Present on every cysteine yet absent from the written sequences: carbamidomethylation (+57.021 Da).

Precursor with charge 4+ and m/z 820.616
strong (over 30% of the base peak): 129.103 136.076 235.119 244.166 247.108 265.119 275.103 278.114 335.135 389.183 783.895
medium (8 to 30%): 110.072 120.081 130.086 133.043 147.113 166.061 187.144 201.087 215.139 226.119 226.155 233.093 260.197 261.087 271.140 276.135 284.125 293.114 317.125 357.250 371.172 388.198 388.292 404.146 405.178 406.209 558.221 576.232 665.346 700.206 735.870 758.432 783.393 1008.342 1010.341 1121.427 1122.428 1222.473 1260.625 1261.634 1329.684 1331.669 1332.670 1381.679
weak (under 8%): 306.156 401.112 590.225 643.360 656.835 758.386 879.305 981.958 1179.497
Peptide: EYEATLEECCAKDDPHACYSTVFDKLK [90%]
Mods: only the fixed ones; Calculated mass: 3278.4206 Da; Bonds covered: 7 of 26; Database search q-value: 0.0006; From protein: Albumin (ALB, P02769); Protein's organism: Bos taurus
Peak identities: imm. Y (136.076), y1-H2O (129.103), a2 (265.119), b2-H2O (275.103), y13++ iso1 (783.895), b3-H2O (404.146), imm. F (120.081), y13++ (783.393), y11 iso1 (1332.670), y11 (1331.669), y1 (147.113), y3 (388.292), y2 (260.197), imm. H (110.072), b2 (293.114), y10 iso1 (1261.634), imm. C(cam) (133.043), y1-NH3 (130.086), y10 (1260.625), b5-H2O (576.232), int(PHA) (306.156)

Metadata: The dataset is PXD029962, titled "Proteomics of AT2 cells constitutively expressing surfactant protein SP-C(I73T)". In terms of species, the sample is from Mus musculus. Proteomic comparison of isolated lung alveolar type 2 cells from postnatal day 21 mice. Mice carry the surfactant protein C I73T knock-in mutation, with or without AT2-specific Emc3 deletion, and are compared with controls. The aim is to see how Emc3 loss changes the proteome altered by the mutation. Sample details: strain: C57BL/6J; material: isolated lung alveolar type 2 cells; genotype: wild type (WT/CreERT). The sample was digested using trypsin. MS instrument: Q Exactive HF | fragmentation: HCD.